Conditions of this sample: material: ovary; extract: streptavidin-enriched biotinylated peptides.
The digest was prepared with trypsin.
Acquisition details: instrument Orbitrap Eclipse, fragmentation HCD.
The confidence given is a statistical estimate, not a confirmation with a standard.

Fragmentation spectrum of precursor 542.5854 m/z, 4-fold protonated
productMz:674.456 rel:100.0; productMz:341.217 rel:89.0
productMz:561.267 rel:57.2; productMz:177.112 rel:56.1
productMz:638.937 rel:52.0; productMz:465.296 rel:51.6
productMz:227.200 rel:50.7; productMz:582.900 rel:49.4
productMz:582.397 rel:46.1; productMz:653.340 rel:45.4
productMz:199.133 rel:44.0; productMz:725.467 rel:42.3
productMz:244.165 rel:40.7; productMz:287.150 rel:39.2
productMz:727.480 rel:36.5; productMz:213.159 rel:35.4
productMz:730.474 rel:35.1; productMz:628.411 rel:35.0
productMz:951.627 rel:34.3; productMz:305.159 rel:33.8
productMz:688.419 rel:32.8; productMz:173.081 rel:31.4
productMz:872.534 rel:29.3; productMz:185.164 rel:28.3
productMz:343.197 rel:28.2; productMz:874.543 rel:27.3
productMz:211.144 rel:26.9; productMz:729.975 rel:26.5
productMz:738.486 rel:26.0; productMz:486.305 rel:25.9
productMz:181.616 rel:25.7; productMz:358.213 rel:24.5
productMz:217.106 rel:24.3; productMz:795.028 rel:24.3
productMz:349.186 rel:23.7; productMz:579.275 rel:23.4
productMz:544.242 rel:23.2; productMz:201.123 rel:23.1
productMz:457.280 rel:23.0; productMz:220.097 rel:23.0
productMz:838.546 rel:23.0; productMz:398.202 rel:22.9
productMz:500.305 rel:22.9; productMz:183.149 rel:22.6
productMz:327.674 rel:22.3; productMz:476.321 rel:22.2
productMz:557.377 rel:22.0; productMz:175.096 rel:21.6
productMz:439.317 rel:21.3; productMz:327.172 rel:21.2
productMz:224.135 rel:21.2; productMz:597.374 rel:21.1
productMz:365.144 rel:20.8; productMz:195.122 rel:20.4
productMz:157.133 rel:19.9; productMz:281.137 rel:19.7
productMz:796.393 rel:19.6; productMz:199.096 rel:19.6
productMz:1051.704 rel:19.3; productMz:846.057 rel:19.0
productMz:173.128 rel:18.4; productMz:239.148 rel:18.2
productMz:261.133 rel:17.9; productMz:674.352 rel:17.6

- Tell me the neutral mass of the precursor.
  2166.312 Da, the result of (m/z minus 1.00728) times 4.

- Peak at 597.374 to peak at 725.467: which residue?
  The two peaks differ by 128.093; this matches lysine (K), residue mass 128.095.

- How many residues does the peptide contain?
  It contains 19 residues.

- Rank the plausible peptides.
  #1 YSNLTLQALLVLLKKQPPK - 0.99

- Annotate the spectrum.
  674.46 y12++; 341.22 y3; 561.27 b5-H2O; 638.94 y11++; 582.90 y10++ 13C; 582.40 y10++; 725.47 y6; 244.17 y2; 730.47 y13-NH3++ 13C; 951.63 y8; 343.20 internal TLQ; 729.98 y13-NH3++; 738.49 y13++; 795.03 y14++; 579.28 b5; 838.55 y7; 476.32 y8++; 597.37 y5; 365.14 b3; 674.35 b6-H2O

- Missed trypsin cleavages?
  Missed cleavages: 2; C-terminal to K14 and K15.

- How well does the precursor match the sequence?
  With a calculated m/z of 542.5858, the error comes to -0.7 ppm.

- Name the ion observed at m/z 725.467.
  For m/z 725.467, the assignment is y6: the last 6 residues (KKQPPK), charge 1+.

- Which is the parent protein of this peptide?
  Vesicle-fusing ATPase 2 (Nsf2, P54351), residues 623 to 641.